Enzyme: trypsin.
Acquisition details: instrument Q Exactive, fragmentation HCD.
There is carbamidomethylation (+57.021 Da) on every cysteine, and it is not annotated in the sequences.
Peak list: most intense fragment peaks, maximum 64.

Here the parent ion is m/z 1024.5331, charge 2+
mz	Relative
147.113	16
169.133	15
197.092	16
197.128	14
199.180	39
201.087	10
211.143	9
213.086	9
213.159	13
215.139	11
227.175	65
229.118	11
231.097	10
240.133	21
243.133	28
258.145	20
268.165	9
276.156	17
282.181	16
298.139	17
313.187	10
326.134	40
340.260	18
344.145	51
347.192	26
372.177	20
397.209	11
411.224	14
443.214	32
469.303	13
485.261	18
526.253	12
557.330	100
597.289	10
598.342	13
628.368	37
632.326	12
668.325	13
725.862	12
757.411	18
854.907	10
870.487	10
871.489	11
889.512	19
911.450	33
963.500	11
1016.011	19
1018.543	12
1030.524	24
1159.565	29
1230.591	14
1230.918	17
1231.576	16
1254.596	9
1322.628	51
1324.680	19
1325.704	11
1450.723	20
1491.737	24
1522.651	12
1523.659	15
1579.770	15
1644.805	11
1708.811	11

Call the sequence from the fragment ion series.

With m/z 1024.5331 and charge 2+, the precursor has a neutral mass of 2047.052 Da.

y series | from C-terminus | start H2O + H+ (19.018):
y1 147.113: +128.095 = K
y2 276.156: +129.043 = E
y3 347.192: +71.036 = A
y5 557.330: +210.138 = a gap that could be L/I + P
y6 628.368: +71.038 = A
y7 757.411: +129.043 = E
y8 870.487: +113.076 = L/I
y9 1030.524: +160.037 = C(+57.02)
y10 1159.565: +129.041 = E
y11 1322.628: +163.063 = Y
y12 1450.723: +128.095 = K
y13 1579.770: +129.047 = E
y14 1708.811: +129.041 = E
Delta mass, final y ion to intact peptide (MH+): 339.25 = residues not identified by this step

b series (read from the N-terminus; start 1.007, a proton):
b2 227.175: +226.168 = a gap consistent with L/I + L/I
b3 340.260: +113.085 = L/I
b4 469.303: +129.043 = E
b5 598.342: +129.039 = E
b? 1018.543: +420.201 = residues not identified by this step
b? 1491.737: +473.194 = residues not identified by this step

That gives [gap 226.168]LEEKYECLEA[gap 210.138]AEK; these steps do not settle the rest. I and L are not distinguished.

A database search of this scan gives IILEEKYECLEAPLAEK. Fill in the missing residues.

226.168 Da is II, whose residues add up to 226.168.
210.138 Da is PL, whose residues add up to 210.137.
Whole peptide: calculated 2047.055 Da, measured 2047.052.

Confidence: confident
Annotation: 147.113 [y(1)], 276.156 [y(2)], 347.192 [y(3)], 557.330 [y(5)], 628.368 [y(6)], 757.411 [y(7)], 870.487 [y(8)], 1030.524 [y(9)], 1159.565 [y(10)], 1322.628 [y(11)], 1450.723 [y(12)], 725.862 [y(12)²⁺], 1579.770 [y(13)], 1708.811 [y(14)], 854.907 [y(14)²⁺], 911.450 [y(15)²⁺], 227.175 [b(2)], 340.260 [b(3)], 469.303 [b(4)], 598.342 [b(5)], 1018.543 [b(8)], 1491.737 [b(12)], 258.145 [y(2)-H2O], 871.489 [b(7)-H2O], 199.180 [a(2)], 1016.011 [prec-NH3²⁺], 201.087 [internal EA], 211.143 [internal PL], 215.139 [internal LE-CO], 243.133 [internal LE], 282.181 [internal APL], 298.139 [internal EAP], 372.177 [internal LEE], 411.224 [internal LEAP], 485.261 [internal ILEE]